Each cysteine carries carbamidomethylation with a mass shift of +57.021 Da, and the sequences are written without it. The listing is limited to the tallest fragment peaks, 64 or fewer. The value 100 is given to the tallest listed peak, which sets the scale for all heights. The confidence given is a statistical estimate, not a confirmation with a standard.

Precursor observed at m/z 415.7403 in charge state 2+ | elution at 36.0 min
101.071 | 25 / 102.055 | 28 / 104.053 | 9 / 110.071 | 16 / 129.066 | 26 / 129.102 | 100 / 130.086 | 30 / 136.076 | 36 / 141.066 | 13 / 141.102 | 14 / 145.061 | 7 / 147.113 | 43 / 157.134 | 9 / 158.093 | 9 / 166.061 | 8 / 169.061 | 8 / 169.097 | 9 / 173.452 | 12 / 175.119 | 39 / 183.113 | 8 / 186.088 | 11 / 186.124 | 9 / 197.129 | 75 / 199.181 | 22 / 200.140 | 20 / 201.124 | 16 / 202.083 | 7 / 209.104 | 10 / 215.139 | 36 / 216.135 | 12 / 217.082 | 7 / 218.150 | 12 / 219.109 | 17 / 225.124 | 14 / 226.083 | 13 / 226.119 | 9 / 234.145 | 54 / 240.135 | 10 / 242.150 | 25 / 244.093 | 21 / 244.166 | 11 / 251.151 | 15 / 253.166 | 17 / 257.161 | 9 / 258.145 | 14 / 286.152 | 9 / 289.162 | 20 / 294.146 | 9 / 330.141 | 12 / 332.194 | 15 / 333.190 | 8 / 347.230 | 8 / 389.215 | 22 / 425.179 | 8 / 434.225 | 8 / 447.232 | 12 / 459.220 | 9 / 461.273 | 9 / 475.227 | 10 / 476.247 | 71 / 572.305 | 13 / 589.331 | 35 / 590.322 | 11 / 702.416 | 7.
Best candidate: GALLSGGQK
Posterior probability: 99%
Other candidates: none in contention
Theoretical neutral mass: 829.4658 Da | Mass error: +0.3 ppm | Intensity explained: 38% | Bond coverage: 6 of 8 | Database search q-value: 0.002 | Organism: Fusobacterium nucleatum | Order not shown by the fragments: G1-A2, G7-Q8
Annotation:
101.07  a(2)
129.07  b(2)
129.10  y(1)-H2O
130.09  y(1)-NH3
147.11  y(1)
202.08  internal SGG
242.15  b(3)
257.16  y(2)-H2O
258.15  y(2)-NH3
330.14  internal SGGQ
332.19  y(3)
389.22  y(4)
459.22  y(5)-NH3
476.25  y(5)
572.31  y(6)-NH3
589.33  y(6)
702.42  y(7)

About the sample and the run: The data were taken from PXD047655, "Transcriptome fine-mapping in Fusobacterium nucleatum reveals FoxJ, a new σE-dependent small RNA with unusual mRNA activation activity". Species of origin: Fusobacterium nucleatum subsp. nucleatum ATCC 23726. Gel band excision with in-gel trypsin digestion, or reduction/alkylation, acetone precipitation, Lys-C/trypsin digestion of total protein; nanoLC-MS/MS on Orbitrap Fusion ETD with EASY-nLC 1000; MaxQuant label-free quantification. Experimental condition: strain: ATCC 23726; material: cells; genome: NZ_CP028109.1. The digesting enzyme was trypsin. Instrument used: Orbitrap Fusion. Fragmentation used: HCD.